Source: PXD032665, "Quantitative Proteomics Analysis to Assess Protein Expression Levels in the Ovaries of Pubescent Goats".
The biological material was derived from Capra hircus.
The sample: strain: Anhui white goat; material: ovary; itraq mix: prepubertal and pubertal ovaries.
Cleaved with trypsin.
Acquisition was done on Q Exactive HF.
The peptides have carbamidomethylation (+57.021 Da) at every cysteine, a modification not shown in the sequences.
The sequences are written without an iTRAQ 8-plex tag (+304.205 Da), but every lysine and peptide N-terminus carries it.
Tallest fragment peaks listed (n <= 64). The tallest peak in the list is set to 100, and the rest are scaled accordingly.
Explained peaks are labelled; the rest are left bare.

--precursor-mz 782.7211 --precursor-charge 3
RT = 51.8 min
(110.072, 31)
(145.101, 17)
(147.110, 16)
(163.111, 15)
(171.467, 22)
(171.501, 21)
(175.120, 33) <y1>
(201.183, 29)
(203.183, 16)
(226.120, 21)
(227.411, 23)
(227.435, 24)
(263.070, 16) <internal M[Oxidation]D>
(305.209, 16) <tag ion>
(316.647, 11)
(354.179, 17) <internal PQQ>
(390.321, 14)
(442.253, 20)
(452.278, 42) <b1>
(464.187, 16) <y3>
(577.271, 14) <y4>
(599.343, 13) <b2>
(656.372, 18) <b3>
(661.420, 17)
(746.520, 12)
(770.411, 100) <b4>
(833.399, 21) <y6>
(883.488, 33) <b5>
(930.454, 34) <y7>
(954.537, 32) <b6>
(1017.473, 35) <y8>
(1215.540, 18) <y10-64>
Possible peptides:
#1 FFGNLAIM[Oxidation]DSPQQICER | 0.99
Modified residues: oxidation on M8 | Calculated mass: 2345.1451 Da | Precursor mass error: -1.5 ppm | Share of listed intensity explained: 60% | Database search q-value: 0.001 | Neutral mass: 2345.141 Da | Residues whose order the peaks leave open: I7-D9, C15-E16